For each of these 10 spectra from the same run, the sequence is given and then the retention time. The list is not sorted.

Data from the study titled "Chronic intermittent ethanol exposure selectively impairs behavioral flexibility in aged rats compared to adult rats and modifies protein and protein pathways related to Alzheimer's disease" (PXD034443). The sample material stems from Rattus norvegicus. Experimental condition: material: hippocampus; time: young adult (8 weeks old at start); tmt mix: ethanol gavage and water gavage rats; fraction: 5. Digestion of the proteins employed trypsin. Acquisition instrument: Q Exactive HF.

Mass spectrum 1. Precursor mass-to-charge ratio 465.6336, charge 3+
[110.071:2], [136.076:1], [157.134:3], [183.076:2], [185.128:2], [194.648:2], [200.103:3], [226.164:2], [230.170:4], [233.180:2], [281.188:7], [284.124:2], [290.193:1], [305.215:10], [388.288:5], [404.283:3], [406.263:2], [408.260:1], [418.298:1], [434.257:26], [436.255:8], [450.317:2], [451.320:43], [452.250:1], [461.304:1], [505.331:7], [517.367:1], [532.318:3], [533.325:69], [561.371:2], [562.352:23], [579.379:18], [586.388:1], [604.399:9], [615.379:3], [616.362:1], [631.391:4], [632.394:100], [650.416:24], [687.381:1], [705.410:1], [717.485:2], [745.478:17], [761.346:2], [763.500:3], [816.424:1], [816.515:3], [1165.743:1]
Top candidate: (+304.21)-EVVIAQK(+304.21)
Estimated confidence: 0.99
Fragment annotation: 451.320 (y1 +K(+304.21)), 226.164 (y1++), 579.379 (y2 +Q), 290.193 (y2++), 650.416 (y3 +A), 763.500 (y4 +I), 434.257 (b1 +(+304.21)-E), 533.325 (b2 +V), 632.394 (b3 +V), 745.478 (b4 +I), 816.515 (b5 +A), 561.371 (y2-H2O), 562.352 (y2-NH3), 406.263 (a1), 505.331 (a2), 604.399 (a3), 717.485 (a4), 157.134 (internal-IA-CO), 185.128 (internal-IA), 200.103 (internal-AQ), 305.215 (tag ion)
Recorded at 60.8 min

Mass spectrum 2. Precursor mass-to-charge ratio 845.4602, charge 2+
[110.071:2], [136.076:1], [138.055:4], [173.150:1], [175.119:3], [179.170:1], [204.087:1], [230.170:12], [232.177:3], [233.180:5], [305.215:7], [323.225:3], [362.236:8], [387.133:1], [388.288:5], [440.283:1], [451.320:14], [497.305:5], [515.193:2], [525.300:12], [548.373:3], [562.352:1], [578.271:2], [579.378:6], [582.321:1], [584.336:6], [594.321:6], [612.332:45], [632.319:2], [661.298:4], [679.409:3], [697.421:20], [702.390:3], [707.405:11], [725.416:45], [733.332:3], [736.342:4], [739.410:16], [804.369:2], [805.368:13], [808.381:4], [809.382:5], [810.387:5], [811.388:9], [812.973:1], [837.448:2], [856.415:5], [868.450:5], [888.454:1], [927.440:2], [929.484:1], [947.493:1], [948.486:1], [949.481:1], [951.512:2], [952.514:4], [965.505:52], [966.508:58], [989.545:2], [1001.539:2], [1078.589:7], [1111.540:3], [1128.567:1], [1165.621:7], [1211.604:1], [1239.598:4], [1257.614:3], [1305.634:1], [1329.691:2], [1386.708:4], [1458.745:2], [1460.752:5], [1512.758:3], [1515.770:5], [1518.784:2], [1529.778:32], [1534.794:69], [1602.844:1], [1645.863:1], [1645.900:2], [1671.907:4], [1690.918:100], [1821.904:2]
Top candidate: (+304.21)-GYSIPEC(+57.02)QK(+304.21)
Estimated confidence: 0.99
Fragment annotation: 451.320 (y1 +K(+304.21)), 579.378 (y2 +Q), 739.410 (y3 +C(+57.02)), 868.450 (y4 +E), 965.505 (y5 +P), 1078.589 (y6 +I), 1165.621 (y7 +S), 362.236 (b1 +(+304.21)-G), 525.300 (b2 +Y), 612.332 (b3 +S), 725.416 (b4 +I), 951.512 (b6 +PE), 1111.540 (b7 +C(+57.02)), 1239.598 (b8 +Q), 562.352 (y2-NH3), 947.493 (y5-H2O), 948.486 (y5-NH3), 594.321 (b3-H2O), 707.405 (b4-H2O), 497.305 (a2), 584.336 (a3), 697.421 (a4), 1211.604 (a8), 387.133 (internal-PEC(+57.02)), 515.193 (internal-PEC(+57.02)Q), 136.076 (imm Y), 305.215 (tag ion), 966.508 (y5 M+1)
Recorded at 57.4 min

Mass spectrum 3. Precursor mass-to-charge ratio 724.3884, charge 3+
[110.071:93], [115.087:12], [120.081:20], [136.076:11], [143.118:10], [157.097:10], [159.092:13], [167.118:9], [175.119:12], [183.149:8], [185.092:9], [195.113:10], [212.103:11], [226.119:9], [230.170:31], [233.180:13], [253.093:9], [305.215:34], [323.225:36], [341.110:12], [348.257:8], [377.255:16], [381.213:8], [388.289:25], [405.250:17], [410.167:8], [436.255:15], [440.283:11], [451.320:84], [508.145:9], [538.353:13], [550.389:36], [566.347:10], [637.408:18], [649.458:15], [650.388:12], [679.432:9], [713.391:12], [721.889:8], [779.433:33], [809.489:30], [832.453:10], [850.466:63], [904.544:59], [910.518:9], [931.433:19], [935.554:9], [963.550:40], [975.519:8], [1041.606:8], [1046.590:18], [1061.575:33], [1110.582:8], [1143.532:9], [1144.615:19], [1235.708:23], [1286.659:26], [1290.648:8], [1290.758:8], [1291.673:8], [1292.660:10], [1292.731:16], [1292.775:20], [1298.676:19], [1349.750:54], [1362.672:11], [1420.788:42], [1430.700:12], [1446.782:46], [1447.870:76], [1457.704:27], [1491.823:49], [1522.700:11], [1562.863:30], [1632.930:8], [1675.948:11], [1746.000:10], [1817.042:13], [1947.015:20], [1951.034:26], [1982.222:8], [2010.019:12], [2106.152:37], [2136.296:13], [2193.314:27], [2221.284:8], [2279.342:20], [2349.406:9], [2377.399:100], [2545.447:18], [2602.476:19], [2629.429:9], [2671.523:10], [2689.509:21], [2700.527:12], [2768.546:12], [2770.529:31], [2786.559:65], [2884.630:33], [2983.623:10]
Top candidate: (+304.21)-MLTEAIM(+15.99)HDC(+57.02)VVK(+304.21)
Estimated confidence: 0.99
Fragment annotation: 451.320 (y1 +K(+304.21)), 550.389 (y2 +V), 649.458 (y3 +V), 809.489 (y4 +C(+57.02)), 405.250 (y4++), 1061.575 (y6 +HD), 436.255 (b1 +(+304.21)-M), 650.388 (b3 +LT), 779.433 (b4 +E), 850.466 (b5 +A), 963.550 (b6 +I), 1110.582 (b7 +M(+15.99)), 1362.672 (b9 +HD), 1522.700 (b10 +C(+57.02)), 1144.615 (y7-CH4SO), 832.453 (b5-H2O), 1046.590 (b7-CH4SO), 1298.676 (b9-CH4SO), 935.554 (a6), 110.071 (imm H), 305.215 (tag ion)
Recorded at 75.0 min

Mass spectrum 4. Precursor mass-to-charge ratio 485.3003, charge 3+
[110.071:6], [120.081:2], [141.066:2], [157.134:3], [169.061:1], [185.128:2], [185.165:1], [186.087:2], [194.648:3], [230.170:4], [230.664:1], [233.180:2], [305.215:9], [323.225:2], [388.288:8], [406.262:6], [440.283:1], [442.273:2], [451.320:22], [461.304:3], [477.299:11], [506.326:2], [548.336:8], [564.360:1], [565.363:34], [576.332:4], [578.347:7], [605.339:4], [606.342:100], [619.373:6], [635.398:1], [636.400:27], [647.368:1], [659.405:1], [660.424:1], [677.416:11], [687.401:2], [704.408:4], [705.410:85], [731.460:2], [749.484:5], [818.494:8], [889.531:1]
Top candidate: (+304.21)-TAEVLANK(+304.21)
Estimated confidence: 0.99
Fragment annotation: 451.320 (y1 +K(+304.21)), 565.363 (y2 +N), 636.400 (y3 +A), 749.484 (y4 +L), 406.262 (b1 +(+304.21)-T), 477.299 (b2 +A), 606.342 (b3 +E), 705.410 (b4 +V), 818.494 (b5 +L), 889.531 (b6 +A), 548.336 (y2-NH3), 619.373 (y3-NH3), 687.401 (b4-H2O), 578.347 (a3), 677.416 (a4), 157.134 (internal-LA-CO), 185.128 (internal-LA), 186.087 (internal-AN), 305.215 (tag ion)
Recorded at 58.8 min

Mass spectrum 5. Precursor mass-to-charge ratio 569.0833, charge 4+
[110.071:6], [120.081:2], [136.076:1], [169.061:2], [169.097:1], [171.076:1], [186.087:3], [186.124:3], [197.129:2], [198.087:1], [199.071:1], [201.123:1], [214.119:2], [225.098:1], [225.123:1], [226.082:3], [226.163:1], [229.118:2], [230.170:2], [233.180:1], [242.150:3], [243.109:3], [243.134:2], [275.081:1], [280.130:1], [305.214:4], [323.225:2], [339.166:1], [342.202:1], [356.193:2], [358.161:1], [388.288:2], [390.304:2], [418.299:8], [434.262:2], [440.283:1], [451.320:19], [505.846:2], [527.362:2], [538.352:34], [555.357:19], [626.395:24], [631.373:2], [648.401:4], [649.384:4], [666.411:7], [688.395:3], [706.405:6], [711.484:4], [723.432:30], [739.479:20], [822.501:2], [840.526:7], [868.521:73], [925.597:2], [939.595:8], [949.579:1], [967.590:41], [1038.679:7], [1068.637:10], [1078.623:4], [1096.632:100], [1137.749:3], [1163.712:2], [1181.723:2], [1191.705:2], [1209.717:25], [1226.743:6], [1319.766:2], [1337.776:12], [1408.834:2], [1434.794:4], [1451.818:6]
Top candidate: (+304.21)-IHALEVELQNVGQSK(+304.21)
Estimated confidence: 0.99
Fragment annotation: 451.320 (y1 +K(+304.21)), 226.163 (y1++), 538.352 (y2 +S), 666.411 (y3 +Q), 723.432 (y4 +G), 822.501 (y5 +V), 418.299 (b1 +(+304.21)-I), 555.357 (b2 +H), 626.395 (b3 +A), 739.479 (b4 +L), 868.521 (b5 +E), 967.590 (b6 +V), 1096.632 (b7 +E), 1209.717 (b8 +L), 1337.776 (b9 +Q), 1451.818 (b10 +N), 648.401 (y3-H2O), 649.384 (y3-NH3), 706.405 (y4-NH3), 949.579 (b6-H2O), 1078.623 (b7-H2O), 1191.705 (b8-H2O), 1319.766 (b9-H2O), 1434.794 (b10-NH3), 390.304 (a1), 527.362 (a2), 711.484 (a4), 840.526 (a5), 939.595 (a6), 1068.637 (a7), 1181.723 (a8), 186.087 (internal-GQ), 186.124 (internal-NV-CO), 201.123 (internal-EV-CO), 214.119 (internal-NV), 225.123 (internal-LE-H2O), 229.118 (internal-EV), 242.150 (internal-LQ), 243.109 (internal-QN), 243.134 (internal-LE), 342.202 (internal-LEV), 356.193 (internal-LQN), 358.161 (internal-EVE), 110.071 (imm H), 305.214 (tag ion)
Recorded at 84.9 min

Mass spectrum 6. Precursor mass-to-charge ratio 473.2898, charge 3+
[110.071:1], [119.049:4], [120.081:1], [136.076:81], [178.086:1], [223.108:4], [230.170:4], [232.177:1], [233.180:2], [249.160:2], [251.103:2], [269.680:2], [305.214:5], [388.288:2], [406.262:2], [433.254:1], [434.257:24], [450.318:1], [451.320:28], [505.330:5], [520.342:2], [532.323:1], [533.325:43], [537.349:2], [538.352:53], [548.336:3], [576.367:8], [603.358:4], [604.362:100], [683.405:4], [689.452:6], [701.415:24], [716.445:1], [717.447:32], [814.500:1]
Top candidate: (+304.21)-EVAIYSK(+304.21)
Estimated confidence: 0.99
Fragment annotation: 451.320 (y1 +K(+304.21)), 538.352 (y2 +S), 269.680 (y2++), 701.415 (y3 +Y), 814.500 (y4 +I), 434.257 (b1 +(+304.21)-E), 533.325 (b2 +V), 604.362 (b3 +A), 717.447 (b4 +I), 520.342 (y2-H2O), 683.405 (y3-H2O), 406.262 (a1), 505.330 (a2), 576.367 (a3), 689.452 (a4), 223.108 (internal-YS-CO), 251.103 (internal-YS), 136.076 (imm Y), 305.214 (tag ion)
Recorded at 63.2 min

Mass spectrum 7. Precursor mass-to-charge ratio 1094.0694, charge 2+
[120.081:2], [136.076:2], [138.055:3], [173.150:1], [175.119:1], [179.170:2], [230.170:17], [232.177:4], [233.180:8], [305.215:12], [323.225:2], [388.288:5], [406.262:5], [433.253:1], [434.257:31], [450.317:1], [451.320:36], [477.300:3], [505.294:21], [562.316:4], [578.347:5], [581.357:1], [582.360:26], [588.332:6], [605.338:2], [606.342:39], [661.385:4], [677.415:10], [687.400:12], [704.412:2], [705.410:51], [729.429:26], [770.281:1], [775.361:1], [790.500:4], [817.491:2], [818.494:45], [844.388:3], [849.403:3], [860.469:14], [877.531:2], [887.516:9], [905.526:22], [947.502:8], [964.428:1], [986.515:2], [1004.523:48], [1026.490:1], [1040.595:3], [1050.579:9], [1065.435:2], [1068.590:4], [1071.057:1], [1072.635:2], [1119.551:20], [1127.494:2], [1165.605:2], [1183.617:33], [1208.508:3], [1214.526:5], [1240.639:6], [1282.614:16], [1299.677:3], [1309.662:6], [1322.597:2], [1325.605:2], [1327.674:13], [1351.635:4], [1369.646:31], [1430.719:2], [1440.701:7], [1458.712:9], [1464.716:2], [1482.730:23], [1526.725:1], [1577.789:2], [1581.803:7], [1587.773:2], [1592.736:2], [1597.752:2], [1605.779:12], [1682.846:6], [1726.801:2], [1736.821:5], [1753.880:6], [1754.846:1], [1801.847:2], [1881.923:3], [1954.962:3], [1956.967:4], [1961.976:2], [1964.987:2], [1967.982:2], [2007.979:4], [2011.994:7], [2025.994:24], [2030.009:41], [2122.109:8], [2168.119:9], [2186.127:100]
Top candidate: (+304.21)-EATVLSYDGSMFMK(+304.21)
Estimated confidence: 0.99
Fragment annotation: 451.320 (y1 +K(+304.21)), 582.360 (y2 +M), 729.429 (y3 +F), 860.469 (y4 +M), 947.502 (y5 +S), 1004.523 (y6 +G), 1119.551 (y7 +D), 1282.614 (y8 +Y), 1369.646 (y9 +S), 1482.730 (y10 +L), 1581.803 (y11 +V), 1682.846 (y12 +T), 1753.880 (y13 +A), 434.257 (b1 +(+304.21)-E), 505.294 (b2 +A), 606.342 (b3 +T), 705.410 (b4 +V), 818.494 (b5 +L), 905.526 (b6 +S), 1068.590 (b7 +Y), 1183.617 (b8 +D), 1240.639 (b9 +G), 1327.674 (b10 +S), 1458.712 (b11 +M), 1605.779 (b12 +F), 1736.821 (b13 +M), 986.515 (y6-H2O), 1351.635 (y9-H2O), 1464.716 (y10-H2O), 588.332 (b3-H2O), 687.400 (b4-H2O), 887.516 (b6-H2O), 1050.579 (b7-H2O), 1165.605 (b8-H2O), 1309.662 (b10-H2O), 1440.701 (b11-H2O), 1587.773 (b12-H2O), 406.262 (a1), 477.300 (a2), 578.347 (a3), 677.415 (a4), 790.500 (a5), 877.531 (a6), 1040.595 (a7), 1299.677 (a10), 1430.719 (a11), 1577.789 (a12), 120.081 (imm F), 136.076 (imm Y), 305.215 (tag ion)
Recorded at 95.0 min

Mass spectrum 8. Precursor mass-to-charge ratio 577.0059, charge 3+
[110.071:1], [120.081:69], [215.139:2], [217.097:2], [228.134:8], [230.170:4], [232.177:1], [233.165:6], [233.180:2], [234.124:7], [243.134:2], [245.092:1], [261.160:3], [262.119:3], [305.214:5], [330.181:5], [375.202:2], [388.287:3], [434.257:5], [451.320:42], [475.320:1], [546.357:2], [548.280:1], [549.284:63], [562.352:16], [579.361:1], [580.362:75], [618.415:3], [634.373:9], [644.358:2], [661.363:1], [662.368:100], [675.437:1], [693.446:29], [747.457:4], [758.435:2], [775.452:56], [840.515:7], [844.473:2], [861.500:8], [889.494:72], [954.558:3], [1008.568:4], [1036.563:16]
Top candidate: (+304.21)-EDILNFLEK(+304.21)
Estimated confidence: 0.99
Fragment annotation: 451.320 (y1 +K(+304.21)), 580.362 (y2 +E), 693.446 (y3 +L), 840.515 (y4 +F), 954.558 (y5 +N), 434.257 (b1 +(+304.21)-E), 549.284 (b2 +D), 662.368 (b3 +I), 775.452 (b4 +L), 889.494 (b5 +N), 1036.563 (b6 +F), 562.352 (y2-H2O), 675.437 (y3-H2O), 644.358 (b3-H2O), 634.373 (a3), 747.457 (a4), 861.500 (a5), 1008.568 (a6), 215.139 (internal-LE-CO), 228.134 (internal-LN), 233.165 (internal-FL-CO), 234.124 (internal-NF-CO), 243.134 (internal-LE), 261.160 (internal-FL), 262.119 (internal-NF), 375.202 (internal-LNF), 120.081 (imm F), 305.214 (tag ion)
Recorded at 102.0 min

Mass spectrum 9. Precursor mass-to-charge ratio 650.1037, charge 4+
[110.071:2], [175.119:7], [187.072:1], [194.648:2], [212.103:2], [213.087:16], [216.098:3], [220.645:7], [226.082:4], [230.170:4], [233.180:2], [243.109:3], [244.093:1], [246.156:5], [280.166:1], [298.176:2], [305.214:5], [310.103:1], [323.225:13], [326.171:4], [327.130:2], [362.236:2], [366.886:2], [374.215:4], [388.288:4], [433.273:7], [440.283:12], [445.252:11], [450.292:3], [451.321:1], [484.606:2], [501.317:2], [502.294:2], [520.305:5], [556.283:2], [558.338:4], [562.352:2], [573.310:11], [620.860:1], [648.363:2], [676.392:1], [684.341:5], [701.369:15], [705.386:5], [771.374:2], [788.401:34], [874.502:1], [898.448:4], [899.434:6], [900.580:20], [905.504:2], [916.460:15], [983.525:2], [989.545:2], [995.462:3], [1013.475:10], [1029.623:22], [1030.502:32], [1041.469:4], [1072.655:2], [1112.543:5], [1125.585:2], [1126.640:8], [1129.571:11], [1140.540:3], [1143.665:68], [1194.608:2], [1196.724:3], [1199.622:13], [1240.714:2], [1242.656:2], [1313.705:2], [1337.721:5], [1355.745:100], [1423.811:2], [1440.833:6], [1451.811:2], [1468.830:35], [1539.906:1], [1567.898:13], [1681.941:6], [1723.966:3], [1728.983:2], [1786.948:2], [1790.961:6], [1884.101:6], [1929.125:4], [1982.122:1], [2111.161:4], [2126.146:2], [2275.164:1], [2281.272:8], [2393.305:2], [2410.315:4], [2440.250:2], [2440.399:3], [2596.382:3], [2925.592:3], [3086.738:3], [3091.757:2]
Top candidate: (+304.21)-YK(+304.21)ENPDIVNQSQQAQAR
Estimated confidence: 0.99
Fragment annotation: 175.119 (y1 +R), 246.156 (y2 +A), 374.215 (y3 +Q), 445.252 (y4 +A), 573.310 (y5 +Q), 701.369 (y6 +Q), 788.401 (y7 +S), 916.460 (y8 +Q), 1030.502 (y9 +N), 1129.571 (y10 +V), 1242.656 (y11 +I), 900.580 (b2 +(+304.21)-YK(+304.21)), 1029.623 (b3 +E), 1143.665 (b4 +N), 1240.714 (b5 +P), 620.860 (b5++), 1355.745 (b6 +D), 1468.830 (b7 +I), 1567.898 (b8 +V), 1681.941 (b9 +N), 905.504 (b10++ +Q), 556.283 (y5-NH3), 684.341 (y6-NH3), 771.374 (y7-NH3), 898.448 (y8-H2O), 899.434 (y8-NH3), 1013.475 (y9-NH3), 1112.543 (y10-NH3), 1126.640 (b4-NH3), 1451.811 (b7-NH3), 440.283 (a1), 1440.833 (a7), 1539.906 (a8), 212.103 (internal-NP), 213.087 (internal-PD), 216.098 (internal-QS), 226.082 (internal-EN-H2O), 243.109 (internal-NQ), 244.093 (internal-EN), 326.171 (internal-PDI), 327.130 (internal-NPD), 562.352 (internal-K(+304.21)E), 676.392 (internal-K(+304.21)EN), 305.214 (tag ion)
Recorded at 37.3 min

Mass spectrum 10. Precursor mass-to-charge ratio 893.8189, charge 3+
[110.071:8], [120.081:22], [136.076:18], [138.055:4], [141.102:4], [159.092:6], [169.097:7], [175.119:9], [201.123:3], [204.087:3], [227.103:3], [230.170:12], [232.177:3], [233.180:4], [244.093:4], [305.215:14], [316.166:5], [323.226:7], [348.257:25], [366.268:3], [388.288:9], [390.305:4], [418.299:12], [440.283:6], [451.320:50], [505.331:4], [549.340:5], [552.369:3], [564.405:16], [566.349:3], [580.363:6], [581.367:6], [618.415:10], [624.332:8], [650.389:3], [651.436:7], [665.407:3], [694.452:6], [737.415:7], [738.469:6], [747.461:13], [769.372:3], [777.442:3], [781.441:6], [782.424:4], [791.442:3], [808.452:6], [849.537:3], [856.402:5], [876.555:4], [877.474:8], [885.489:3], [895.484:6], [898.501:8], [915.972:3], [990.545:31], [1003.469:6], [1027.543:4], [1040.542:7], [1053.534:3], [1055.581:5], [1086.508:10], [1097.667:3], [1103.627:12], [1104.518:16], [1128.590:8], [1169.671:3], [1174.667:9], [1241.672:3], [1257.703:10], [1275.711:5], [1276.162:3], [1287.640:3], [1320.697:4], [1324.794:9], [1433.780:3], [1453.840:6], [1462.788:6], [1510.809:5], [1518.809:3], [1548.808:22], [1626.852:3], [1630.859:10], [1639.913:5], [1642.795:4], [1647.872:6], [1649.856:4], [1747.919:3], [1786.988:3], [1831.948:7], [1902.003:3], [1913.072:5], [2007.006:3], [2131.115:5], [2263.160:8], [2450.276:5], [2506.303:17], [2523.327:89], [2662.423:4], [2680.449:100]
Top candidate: (+304.21)-SLLEQDLATYITEC(+57.02)SSLK(+304.21)
Estimated confidence: 0.98
Fragment annotation: 451.320 (y1 +K(+304.21)), 564.405 (y2 +L), 651.436 (y3 +S), 738.469 (y4 +S), 898.501 (y5 +C(+57.02)), 1027.543 (y6 +E), 1128.590 (y7 +T), 1241.672 (y8 +I), 505.331 (b2 +(+304.21)-SL), 618.415 (b3 +L), 747.461 (b4 +E), 990.545 (b6 +QD), 1103.627 (b7 +L), 1174.667 (b8 +A), 1275.711 (b9 +T), 1257.703 (b9-H2O), 136.076 (imm Y), 305.215 (tag ion)
Recorded at 106.0 min